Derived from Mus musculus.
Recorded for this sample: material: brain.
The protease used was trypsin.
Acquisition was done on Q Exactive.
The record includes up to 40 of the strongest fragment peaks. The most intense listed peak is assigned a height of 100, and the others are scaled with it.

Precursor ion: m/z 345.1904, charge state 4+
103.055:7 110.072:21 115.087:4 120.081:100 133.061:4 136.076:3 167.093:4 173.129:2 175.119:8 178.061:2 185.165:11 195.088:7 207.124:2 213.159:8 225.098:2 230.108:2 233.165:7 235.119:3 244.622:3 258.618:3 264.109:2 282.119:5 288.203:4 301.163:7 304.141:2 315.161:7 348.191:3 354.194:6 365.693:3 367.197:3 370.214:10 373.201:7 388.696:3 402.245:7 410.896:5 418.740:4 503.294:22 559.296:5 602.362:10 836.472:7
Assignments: y1 175.119 | y2 288.203 | y3 402.245 | y4 503.294 | y5 602.362 | y6²⁺ 370.214 | y7 836.472 | y7²⁺ 418.740 | y9³⁺ 354.194 | y10²⁺ 559.296 | y10³⁺ 373.201 | y11³⁺ 410.896 | b7²⁺ 388.696 | a2 233.165 | internal GH-CO 167.093 | internal GH 195.088 | internal PH-CO 207.124 | internal HS 225.098 | internal PH 235.119 | internal GHS-H2O 264.109 | internal GHS 282.119 | immonium H 110.072 | immonium F 120.081
Suggested sequence: FLGHSPHVTNIR
Conf.: almost certain, 99%
Not ruled out: none close
PTMs: none
Formula: C62H96N20O16
Calculated mass: 1376.7313 Da
Backbone bonds with an ion: 10 of 11
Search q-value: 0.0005
Protein's organism: Mus musculus
Neutral mass: 1376.732 Da
Order not shown by the fragments: H4-S5